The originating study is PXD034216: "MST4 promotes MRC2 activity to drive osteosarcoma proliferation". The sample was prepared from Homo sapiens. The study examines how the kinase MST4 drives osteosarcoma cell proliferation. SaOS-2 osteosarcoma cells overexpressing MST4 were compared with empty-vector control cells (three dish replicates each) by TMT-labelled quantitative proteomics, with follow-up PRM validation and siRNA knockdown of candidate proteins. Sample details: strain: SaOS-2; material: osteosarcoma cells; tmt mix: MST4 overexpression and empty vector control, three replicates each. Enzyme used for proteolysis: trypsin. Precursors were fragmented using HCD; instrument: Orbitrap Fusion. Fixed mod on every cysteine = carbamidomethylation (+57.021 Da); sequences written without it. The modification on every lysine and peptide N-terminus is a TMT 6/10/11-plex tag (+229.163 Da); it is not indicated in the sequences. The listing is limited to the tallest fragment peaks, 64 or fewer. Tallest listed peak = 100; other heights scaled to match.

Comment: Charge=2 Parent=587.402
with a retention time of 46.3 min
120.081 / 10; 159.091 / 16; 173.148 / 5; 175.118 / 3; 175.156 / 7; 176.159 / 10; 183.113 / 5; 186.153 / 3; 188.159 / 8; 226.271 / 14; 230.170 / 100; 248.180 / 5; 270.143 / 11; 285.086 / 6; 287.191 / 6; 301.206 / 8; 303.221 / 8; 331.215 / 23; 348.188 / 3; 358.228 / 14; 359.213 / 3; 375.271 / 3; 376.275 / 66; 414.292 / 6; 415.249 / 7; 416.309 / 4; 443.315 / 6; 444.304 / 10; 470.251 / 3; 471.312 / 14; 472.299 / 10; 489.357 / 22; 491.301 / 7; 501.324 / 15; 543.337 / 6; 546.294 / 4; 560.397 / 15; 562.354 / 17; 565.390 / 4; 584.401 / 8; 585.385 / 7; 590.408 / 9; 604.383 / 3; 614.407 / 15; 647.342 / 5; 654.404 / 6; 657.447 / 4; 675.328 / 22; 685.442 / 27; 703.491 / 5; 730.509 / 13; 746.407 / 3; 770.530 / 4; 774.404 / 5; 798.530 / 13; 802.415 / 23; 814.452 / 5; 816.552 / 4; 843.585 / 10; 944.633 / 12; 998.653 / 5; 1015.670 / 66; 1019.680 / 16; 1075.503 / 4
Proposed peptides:
1) TLGLAIK | 0.90
2) TLGIALK | 0.05
PTMs: only the fixed ones
Molecular formula: C49[13C]8H102N10[15N]2O13
Calculated mass: 1172.7898 Da
Explained intensity: 44%
Backbone bonds with an ion: 6 of 6
Assignments for the first candidate:
120.081 / 10 "none"; 159.091 / 16 "none"; 173.148 / 5 "none"; 175.118 / 3 "none"; 175.156 / 7 "none"; 176.159 / 10 "none"; 183.113 / 5 "none"; 186.153 / 3 "none"; 188.159 / 8 "none"; 226.271 / 14 "none"; 230.170 / 100 "cleaved tag"; 248.180 / 5 "none"; 270.143 / 11 "none"; 285.086 / 6 "none"; 287.191 / 6 "none"; 301.206 / 8 "none"; 303.221 / 8 "a1"; 331.215 / 23 "b1"; 348.188 / 3 "none"; 358.228 / 14 "none"; 359.213 / 3 "none"; 375.271 / 3 "none"; 376.275 / 66 "y1"; 414.292 / 6 "none"; 415.249 / 7 "none"; 416.309 / 4 "a2"; 443.315 / 6 "none"; 444.304 / 10 "b2"; 470.251 / 3 "none"; 471.312 / 14 "none"; 472.299 / 10 "none"; 489.357 / 22 "y2"; 491.301 / 7 "none"; 501.324 / 15 "b3"; 543.337 / 6 "none"; 546.294 / 4 "none"; 560.397 / 15 "y3"; 562.354 / 17 "none"; 565.390 / 4 "none"; 584.401 / 8 "none"; 585.385 / 7 "none"; 590.408 / 9 "none"; 604.383 / 3 "none"; 614.407 / 15 "b4"; 647.342 / 5 "none"; 654.404 / 6 "none"; 657.447 / 4 "a5"; 675.328 / 22 "none"; 685.442 / 27 "b5"; 703.491 / 5 "none"; 730.509 / 13 "y5"; 746.407 / 3 "none"; 770.530 / 4 "a6"; 774.404 / 5 "none"; 798.530 / 13 "b6"; 802.415 / 23 "none"; 814.452 / 5 "none"; 816.552 / 4 "none"; 843.585 / 10 "y6"; 944.633 / 12 "none"; 998.653 / 5 "none"; 1015.670 / 66 "none"; 1019.680 / 16 "none"; 1075.503 / 4 "none"